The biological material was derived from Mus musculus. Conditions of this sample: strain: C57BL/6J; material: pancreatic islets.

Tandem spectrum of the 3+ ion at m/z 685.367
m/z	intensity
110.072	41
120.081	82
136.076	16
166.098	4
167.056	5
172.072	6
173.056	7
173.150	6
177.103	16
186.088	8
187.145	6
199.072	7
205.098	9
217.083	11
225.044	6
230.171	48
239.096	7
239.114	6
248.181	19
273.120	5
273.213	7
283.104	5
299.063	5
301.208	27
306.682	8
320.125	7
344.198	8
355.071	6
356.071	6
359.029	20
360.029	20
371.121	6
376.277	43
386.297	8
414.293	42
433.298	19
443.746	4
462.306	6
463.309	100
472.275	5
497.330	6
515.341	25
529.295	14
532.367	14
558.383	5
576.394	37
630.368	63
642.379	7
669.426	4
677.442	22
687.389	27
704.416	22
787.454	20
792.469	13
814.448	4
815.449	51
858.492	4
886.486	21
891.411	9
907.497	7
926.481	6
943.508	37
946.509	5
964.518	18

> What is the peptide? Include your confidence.
1. [TMT6plex]-AITDGQAGFGN[Deamidated]DTLSK[TMT6plex] | near certain, 99%

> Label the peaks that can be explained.
120.081 imm. F | 173.056 int. DG | 177.103 int. GF-CO | 186.088 int. GQ | 199.072 int. TD-H2O | 205.098 int. GF | 217.083 int. TD | 230.171 cleaved tag | 273.213 a1 | 301.208 b1 | 320.125 int. FGN[Deamidated] | 376.277 y1 | 386.297 a2 | 414.293 b2 | 463.309 y2 | 497.330 b3-H2O | 515.341 b3 | 558.383 y3-H2O | 576.394 y3 | 630.368 b4 | 677.442 y4 | 687.389 b5 | 787.454 a6 | 792.469 y5 | 815.449 b6 | 858.492 a7 | 886.486 b7 | 907.497 y6 | 926.481 b8-NH3 | 943.508 b8 | 946.509 y7-H2O | 964.518 y7

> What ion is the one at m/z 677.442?
The signal at m/z 677.442 corresponds to y4, namely the last 4 residues (TLSK), charge 1+.

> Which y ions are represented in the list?
y1, y2, y3, y4, y5, y6 and y7.

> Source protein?
YTH domain-containing family protein 3 (Ythdf3, Q8BYK6), residues 165 to 180.